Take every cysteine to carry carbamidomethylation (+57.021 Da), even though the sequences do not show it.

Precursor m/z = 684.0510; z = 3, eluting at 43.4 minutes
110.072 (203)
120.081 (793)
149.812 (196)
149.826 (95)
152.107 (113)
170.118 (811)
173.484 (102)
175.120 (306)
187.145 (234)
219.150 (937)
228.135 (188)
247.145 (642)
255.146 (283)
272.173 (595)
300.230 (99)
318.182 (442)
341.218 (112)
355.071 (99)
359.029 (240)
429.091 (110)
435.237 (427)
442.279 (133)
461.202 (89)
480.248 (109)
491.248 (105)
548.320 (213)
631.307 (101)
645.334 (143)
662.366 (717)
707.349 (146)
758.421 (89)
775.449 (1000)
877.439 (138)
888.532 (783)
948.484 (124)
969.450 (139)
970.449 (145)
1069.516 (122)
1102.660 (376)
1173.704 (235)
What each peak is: 175.120 -> y(1) +R, 272.173 -> y(2) +P, 435.237 -> y(3) +Y, 548.320 -> y(4) +L, 662.366 -> y(5) +N, 775.449 -> y(6) +L, 888.532 -> y(7) +I, 1102.660 -> y(8) +K[+86.0368], 1173.704 -> y(9) +A, 247.145 -> b(2) +FV, 318.182 -> b(3) +A, 877.439 -> b(9), 948.484 -> b(10) +A, 255.146 -> y(2)-NH3, 645.334 -> y(5)-NH3, 758.421 -> y(6)-NH3, 219.150 -> a(2), 228.135 -> internal-LN, 341.218 -> internal-ILN, 120.081 -> imm(F)
Peptide: FVAVTSSNAAK[+86.0368]ILNLYPR, probability 0.90
Mods: hydroxyisobutyrylation on K11; Chemical formula: C94H152N24O27; Theoretical neutral mass: 2049.1259 Da; Bonds covered: 11 of 17; Source protein: Dihydropyrimidinase-related protein 5 (Dpysl5, Q9EQF6)

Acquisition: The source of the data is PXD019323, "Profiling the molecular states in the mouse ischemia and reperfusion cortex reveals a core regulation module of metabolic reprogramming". The material is from Mus musculus. Protease: trypsin. Instrument: Q Exactive Plus (fragmentation by HCD).